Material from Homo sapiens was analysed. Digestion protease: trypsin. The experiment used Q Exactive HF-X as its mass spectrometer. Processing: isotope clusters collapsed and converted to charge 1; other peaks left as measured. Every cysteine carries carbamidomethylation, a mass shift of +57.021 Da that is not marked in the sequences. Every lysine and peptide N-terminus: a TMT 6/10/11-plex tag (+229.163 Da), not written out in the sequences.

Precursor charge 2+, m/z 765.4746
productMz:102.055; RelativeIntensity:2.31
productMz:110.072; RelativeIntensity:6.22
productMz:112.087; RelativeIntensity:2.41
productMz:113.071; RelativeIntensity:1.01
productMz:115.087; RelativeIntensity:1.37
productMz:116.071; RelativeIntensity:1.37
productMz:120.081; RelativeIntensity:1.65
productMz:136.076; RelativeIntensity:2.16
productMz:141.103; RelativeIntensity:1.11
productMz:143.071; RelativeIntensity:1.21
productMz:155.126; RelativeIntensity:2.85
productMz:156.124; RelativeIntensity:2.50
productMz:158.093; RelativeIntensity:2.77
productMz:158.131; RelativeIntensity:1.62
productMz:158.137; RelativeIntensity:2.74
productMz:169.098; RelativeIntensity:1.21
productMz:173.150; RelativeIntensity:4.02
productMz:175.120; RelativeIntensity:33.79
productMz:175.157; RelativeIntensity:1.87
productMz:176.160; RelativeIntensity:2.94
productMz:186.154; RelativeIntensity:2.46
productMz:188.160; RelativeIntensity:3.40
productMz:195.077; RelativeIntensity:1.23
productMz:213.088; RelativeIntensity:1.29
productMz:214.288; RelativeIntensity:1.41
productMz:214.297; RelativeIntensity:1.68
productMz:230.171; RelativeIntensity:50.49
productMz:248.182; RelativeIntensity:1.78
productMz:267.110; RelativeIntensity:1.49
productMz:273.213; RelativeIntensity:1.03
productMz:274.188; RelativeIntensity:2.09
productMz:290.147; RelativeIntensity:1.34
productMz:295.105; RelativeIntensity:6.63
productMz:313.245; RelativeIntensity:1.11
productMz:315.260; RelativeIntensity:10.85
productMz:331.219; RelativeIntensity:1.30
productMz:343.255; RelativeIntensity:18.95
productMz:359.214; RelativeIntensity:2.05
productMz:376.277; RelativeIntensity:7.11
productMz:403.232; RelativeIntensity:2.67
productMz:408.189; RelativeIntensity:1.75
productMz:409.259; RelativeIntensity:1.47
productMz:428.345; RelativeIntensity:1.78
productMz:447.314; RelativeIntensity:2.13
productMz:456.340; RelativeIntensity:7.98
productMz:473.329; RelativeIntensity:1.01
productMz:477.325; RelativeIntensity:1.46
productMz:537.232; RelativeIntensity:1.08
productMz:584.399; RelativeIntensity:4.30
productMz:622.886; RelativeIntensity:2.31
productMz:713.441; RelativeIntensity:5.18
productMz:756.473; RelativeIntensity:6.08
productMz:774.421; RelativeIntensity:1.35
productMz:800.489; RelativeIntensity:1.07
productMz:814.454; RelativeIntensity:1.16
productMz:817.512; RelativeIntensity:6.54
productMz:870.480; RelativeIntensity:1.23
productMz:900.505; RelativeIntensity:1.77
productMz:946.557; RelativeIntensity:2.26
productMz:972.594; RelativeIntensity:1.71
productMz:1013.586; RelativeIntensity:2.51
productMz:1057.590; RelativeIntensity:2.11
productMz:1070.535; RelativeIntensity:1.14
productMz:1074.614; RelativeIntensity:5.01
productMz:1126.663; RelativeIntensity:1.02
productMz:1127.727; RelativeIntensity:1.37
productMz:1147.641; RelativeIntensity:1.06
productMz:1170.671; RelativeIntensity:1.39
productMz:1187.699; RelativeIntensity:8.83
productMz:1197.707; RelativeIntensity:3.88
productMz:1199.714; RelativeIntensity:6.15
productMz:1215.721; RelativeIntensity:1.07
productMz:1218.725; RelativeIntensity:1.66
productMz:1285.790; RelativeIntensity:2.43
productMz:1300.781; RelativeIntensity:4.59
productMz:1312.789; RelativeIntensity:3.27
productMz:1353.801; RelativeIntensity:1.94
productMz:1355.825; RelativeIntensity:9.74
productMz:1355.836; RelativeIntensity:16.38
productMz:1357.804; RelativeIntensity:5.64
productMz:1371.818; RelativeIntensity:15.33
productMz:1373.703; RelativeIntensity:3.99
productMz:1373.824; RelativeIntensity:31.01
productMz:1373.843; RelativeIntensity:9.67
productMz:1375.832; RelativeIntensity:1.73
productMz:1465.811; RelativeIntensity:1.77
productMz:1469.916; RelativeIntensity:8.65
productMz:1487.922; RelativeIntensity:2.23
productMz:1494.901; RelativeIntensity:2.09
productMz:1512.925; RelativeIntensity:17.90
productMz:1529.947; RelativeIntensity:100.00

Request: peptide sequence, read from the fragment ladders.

The precursor ion (m/z 765.4746, charge 2+) has a neutral mass of 1528.935 Da.

Start at 19.018 (water plus a proton) and follow the y series from the C-terminus:
y1 175.120: +156.102 = R
y2 290.147: +115.027 = D
y3 403.232: +113.085 = L/I
y5 817.512: +414.280 = possibly G + K(+229.16) (order not shown)
y6 946.557: +129.045 = E
y7 1074.614: +128.057 = Q
y8 1187.699: +113.085 = L/I
Subtract the last y ion from the whole peptide (MH+): 342.24 = L/I with the terminal +229.16

We read the b series from the N-terminus, starting from a proton (1.007):
b1 343.255: +342.248 = L/I with the terminal +229.16
b2 456.340: +113.085 = L/I
b3 584.399: +128.059 = Q
b4 713.441: +129.042 = E
b6 1127.727: +414.286 = possibly G + K(+229.16) (order not shown)
b8 1355.825: +228.098 = possibly D + L/I, or E + V, or M + P, or N + N (order not shown)
From the last b ion up to MH+ less water: 156.11 = R

So far the sequence reads LLQE<gap 414.286>LDR, with masses in place of the unread parts. L is written for L/I.

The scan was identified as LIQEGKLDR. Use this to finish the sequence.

414.286 Da is GK(+229.16), whose residues add up to 414.279.
Calculated mass 1528.934 Da; observed 1528.935 Da.

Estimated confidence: 0.99
What each peak is: imm(E) 102.055, imm(R-NH3) 112.087, y1-NH3 158.093, y1 175.120, cleaved tag 230.171, y2 290.147, a1 315.260, b1 343.255, y3 403.232, y5 2+ 409.259, a2 428.345, b2 456.340, b3 584.399, b4 713.441, parent-H2O 2+ 756.473, y5-NH3 800.489, y5 817.512, y6 946.557, y7-NH3 1057.590, y7 1074.614, b6 1127.727, y8-NH3 1170.671, y8 1187.699, b8 1355.825, parent 1529.947